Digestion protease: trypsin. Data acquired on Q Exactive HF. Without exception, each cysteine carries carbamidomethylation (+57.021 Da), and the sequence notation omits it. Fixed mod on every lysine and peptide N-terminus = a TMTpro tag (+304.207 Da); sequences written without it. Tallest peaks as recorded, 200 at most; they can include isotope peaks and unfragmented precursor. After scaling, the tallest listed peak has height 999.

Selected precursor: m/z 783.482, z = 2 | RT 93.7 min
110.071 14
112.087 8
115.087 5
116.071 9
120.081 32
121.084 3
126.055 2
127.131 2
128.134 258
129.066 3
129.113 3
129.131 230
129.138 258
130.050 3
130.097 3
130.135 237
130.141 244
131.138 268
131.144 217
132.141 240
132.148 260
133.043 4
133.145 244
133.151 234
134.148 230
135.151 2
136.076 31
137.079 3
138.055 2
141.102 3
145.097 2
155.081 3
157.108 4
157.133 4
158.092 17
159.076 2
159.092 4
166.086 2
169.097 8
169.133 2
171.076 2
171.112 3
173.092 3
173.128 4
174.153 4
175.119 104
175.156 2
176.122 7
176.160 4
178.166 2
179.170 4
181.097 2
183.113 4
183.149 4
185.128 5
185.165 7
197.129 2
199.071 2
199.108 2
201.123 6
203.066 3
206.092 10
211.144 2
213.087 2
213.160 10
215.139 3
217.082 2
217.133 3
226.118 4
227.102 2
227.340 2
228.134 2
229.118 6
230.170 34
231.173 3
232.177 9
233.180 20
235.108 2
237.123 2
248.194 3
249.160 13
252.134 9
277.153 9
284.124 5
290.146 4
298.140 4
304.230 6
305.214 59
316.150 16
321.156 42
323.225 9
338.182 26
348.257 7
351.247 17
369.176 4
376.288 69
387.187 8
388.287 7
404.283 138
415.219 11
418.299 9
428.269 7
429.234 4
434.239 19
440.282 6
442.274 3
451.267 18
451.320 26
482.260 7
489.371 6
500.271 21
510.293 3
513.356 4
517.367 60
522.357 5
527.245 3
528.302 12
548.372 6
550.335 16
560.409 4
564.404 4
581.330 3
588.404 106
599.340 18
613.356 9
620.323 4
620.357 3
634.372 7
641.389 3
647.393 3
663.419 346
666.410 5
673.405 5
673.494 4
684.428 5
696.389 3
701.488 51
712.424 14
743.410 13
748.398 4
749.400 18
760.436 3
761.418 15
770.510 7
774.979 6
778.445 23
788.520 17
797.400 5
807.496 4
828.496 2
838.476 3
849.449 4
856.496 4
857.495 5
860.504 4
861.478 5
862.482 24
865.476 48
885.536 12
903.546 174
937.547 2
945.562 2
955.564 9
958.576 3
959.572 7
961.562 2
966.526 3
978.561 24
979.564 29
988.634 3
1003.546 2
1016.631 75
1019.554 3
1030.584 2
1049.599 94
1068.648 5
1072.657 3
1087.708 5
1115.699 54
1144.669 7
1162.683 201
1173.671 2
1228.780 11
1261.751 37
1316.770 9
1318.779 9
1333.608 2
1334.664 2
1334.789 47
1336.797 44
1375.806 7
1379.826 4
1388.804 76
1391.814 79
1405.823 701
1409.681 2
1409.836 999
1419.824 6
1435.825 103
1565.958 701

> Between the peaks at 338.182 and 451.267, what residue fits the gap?
The peaks are 113.085 apart, matching leucine or isoleucine (L/I) with residue mass 113.084.

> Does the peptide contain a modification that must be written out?
None to report.

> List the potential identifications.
{"VLAISDLVIYR": 0.99}

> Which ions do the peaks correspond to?
mz,ion
1565.958,parent+
663.419,y5+
131.138,reporter ion
132.148,reporter ion
128.134,reporter ion
129.138,reporter ion
133.145,reporter ion
130.141,reporter ion
132.141,reporter ion
130.135,reporter ion
133.151,reporter ion
129.131,reporter ion
134.148,reporter ion
131.144,reporter ion
1162.683,y10+
903.546,b6+
404.283,b1+
588.404,b3+
175.119,y1+
1049.599,y9+
1016.631,b7+
376.288,a1+
517.367,b2+
305.214,cleaved tag
1115.699,b8+
701.488,b4+
865.476,y7+
321.156,y2-NH3+
136.076,Y immonium
979.564,y8+ iso1
338.182,y2+
978.561,y8+
778.445,y6+
434.239,y3-NH3+
451.267,y3+
788.520,b5+
158.092,y1-NH3+
550.335,y4+
316.150,int(ISD)
761.418,y6-NH3+
885.536,b6-H2O+
415.219,int(SDLV)
1228.780,b9+
387.187,int(AISD)
112.087,R-NH3 immonium
1144.669,y10-H2O+
770.510,b5-H2O+
176.122,y1+ iso1
489.371,a2+
1087.708,a8+
673.494,a4+
560.409,a3+
429.234,int(ISDL)
298.140,int(ISD-H2O)
157.108,y1-H2O+
137.079,Y immonium iso1
988.634,a7+
760.436,y6-H2O+
129.113,R immonium
127.131,reporter ion
135.151,reporter ion

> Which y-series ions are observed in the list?
y1, y2, y3, y4, y5, y6, y7, y8, y9 and y10.